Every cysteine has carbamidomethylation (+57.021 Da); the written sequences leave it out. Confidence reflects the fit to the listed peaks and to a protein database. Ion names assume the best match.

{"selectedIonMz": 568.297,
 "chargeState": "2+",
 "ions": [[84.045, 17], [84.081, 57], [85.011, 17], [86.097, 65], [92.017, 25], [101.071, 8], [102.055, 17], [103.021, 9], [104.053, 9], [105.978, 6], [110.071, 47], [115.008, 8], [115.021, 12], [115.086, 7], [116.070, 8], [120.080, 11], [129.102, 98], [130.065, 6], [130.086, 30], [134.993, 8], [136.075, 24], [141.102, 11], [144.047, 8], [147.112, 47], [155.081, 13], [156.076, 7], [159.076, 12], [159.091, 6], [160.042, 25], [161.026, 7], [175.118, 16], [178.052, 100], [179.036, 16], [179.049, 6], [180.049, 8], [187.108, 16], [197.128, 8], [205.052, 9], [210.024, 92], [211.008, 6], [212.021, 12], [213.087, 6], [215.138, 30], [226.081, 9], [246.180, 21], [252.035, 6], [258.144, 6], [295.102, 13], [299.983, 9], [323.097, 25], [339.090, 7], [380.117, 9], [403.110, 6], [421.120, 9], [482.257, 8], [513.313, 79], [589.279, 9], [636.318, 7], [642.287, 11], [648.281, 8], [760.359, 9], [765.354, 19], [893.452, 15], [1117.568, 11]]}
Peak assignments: 147.112 -> y1; 246.180 -> y2; 636.318 -> y5; 765.354 -> y6; 893.452 -> y7; 129.102 -> y1-H2O; 130.086 -> y1-NH3; 482.257 -> b4-H2O; 642.287 -> b5-H2O; 102.055 -> a1; 215.138 -> a2; 403.110 -> internal ECM-H2O; 421.120 -> internal ECM; 84.045 -> imm(E-H2O); 84.081 -> imm(K-NH3); 86.097 -> imm(L/I); 104.053 -> imm(M)
Potential peptides:
1. ELKECMVVK	confident, 99%
PTMs: only the fixed ones | Cleavages seen: 5 of 8 | From protein: Prolactin-inducible protein (PIP, P12273) | Protein's organism: Homo sapiens | Measured neutral mass: 1134.579 Da | Peptide ends: one end was not made by the enzyme

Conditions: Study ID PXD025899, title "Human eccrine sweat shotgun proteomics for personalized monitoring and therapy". Sample source (organism): Homo sapiens. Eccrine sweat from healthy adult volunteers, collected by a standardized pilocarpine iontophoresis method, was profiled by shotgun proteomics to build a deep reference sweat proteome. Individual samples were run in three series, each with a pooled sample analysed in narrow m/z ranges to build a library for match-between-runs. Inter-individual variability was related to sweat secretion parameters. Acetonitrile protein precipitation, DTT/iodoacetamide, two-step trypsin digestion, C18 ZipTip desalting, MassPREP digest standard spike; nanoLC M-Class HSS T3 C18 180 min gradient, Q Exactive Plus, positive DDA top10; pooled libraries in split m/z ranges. Sample details: material: eccrine sweat; clinical group: healthy. Digestion enzyme: trypsin. The instrument was Q Exactive Plus. Processing: isotope clusters collapsed and converted to charge 1; other peaks left as measured.